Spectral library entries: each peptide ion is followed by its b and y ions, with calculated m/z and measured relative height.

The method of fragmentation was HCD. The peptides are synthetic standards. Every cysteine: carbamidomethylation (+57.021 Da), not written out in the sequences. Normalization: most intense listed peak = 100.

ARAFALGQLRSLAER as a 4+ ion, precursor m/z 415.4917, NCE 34
175.119  14 <y1>
188.103  1 <y3^2>
223.629  1 <b4^2>
228.146  4 <b2>
259.148  1 <b5^2>
299.183  5 <b3>
304.162  2 <y2>
315.690  1 <b6^2>
344.200  1 <b7^2>
366.212  2 <y6^2>
375.199  5 <y3>
405.239  1 <y11^3>
422.754  11 <y7^2>
446.251  18 <b4>
454.261  1 <y12^3>
486.783  10 <y8^2>
488.283  2 <y4>
515.294  100 <y9^2>
517.288  46 <b5>
542.822  1 <b10^2>
571.836  21 <y10^2>
575.315  8 <y5>
586.338  1 <b11^2>
607.354  4 <y11^2>
630.372  2 <b6>
687.394  1 <b7>

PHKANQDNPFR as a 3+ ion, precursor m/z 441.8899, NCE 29
175.119  28 <y1>
210.124  21 <y3^2>
235.119  30 <b2>
274.651  10 <b5^2>
322.187  10 <y2>
396.193  23 <b7^2>
419.240  100 <y3>
453.215  11 <b8^2>
533.283  54 <y4>
545.275  49 <y9^2>
613.805  99 <y10^2>
648.310  26 <y5>
676.353  8 <b6>
961.449  10 <y8>

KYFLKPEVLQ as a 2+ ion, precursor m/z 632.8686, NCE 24
147.076  100 <y1>
260.160  22 <y2>
292.166  11 <b2>
357.213  5 <y6^2>
439.234  7 <b3>
503.292  9 <b8^2>
552.318  16 <b4>
559.834  22 <b9^2>
568.821  6 <y9^2>
585.324  11 <y5>
680.413  9 <b5>
713.419  9 <y6>
826.503  5 <y7>
973.572  17 <y8>
1005.577  8 <b8>
1118.661  16 <b9>
1136.635  16 <y9>

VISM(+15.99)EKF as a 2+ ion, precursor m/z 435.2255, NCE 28
166.086  5 <y1>
213.160  22 <b2>
294.181  15 <y2>
300.192  1 <b3>
329.149  1 <y5^2>
385.691  2 <y6^2>
423.224  9 <y3>
570.259  5 <y4>
576.270  1 <b5>
657.291  100 <y5>
770.375  22 <y6>